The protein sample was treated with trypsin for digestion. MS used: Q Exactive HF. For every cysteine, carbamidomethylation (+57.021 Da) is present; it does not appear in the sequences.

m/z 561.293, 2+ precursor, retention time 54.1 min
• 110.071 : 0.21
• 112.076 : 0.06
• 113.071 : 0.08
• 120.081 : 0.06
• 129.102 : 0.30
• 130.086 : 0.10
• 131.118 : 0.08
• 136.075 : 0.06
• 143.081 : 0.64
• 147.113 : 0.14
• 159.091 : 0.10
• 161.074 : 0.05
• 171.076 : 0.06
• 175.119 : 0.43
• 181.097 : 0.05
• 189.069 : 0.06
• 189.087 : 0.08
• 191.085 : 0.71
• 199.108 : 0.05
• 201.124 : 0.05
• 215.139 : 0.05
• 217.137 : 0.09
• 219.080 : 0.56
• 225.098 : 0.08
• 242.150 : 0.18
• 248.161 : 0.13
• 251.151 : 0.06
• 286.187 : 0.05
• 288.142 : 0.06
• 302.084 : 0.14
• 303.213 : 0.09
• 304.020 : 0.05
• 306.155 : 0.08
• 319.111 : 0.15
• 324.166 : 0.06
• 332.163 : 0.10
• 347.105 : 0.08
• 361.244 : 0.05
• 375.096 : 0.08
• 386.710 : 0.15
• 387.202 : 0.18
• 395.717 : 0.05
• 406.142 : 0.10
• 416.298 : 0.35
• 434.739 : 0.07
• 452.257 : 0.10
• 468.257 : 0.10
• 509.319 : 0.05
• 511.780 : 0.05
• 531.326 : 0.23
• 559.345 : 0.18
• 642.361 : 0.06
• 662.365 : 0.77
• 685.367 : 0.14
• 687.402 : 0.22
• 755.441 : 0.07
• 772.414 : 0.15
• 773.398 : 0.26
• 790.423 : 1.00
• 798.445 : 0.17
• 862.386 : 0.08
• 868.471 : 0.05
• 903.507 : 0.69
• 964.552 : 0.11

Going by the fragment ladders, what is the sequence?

From precursor m/z 561.293 and charge 2+, the neutral mass comes to 1120.571 Da.

From a start of water plus a proton (19.018), the y ions read from the C-terminal end:
y1 175.119: +156.101 = R
y2 303.213: +128.094 = K
y3 416.298: +113.085 = L/I
y4 531.326: +115.028 = D
y5 662.365: +131.039 = M
y6 790.423: +128.058 = Q
y7 903.507: +113.084 = L/I
End of the y ladder to MH+: 218.07 = a gap that could be A + M(+15.99), or M + S

b series, N-terminal residue first, counted from a proton (1.007):
b2 219.080: +218.073 = a gap that could be A + M(+15.99), or M + S
b3 332.163: +113.083 = L/I

Putting the steps together: {218.073}LQMDLKR. This is not a full sequence. L is written for L/I.

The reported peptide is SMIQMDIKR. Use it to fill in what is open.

- SM: calculated 218.073, observed 218.073
Its calculated mass is 1120.573 Da, and the precursor gives 1120.571.

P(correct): 0.99
Explained peaks: 175.119 is y1, 303.213 is y2, 416.298 is y3, 531.326 is y4, 662.365 is y5, 790.423 is y6, 395.717 is y6++, 903.507 is y7, 452.257 is y7++, 219.080 is b2, 332.163 is b3, 286.187 is y2-NH3, 772.414 is y6-H2O, 773.398 is y6-NH3, 386.710 is y6-H2O++, 387.202 is y6-NH3++, 191.085 is a2, 242.150 is internal IQ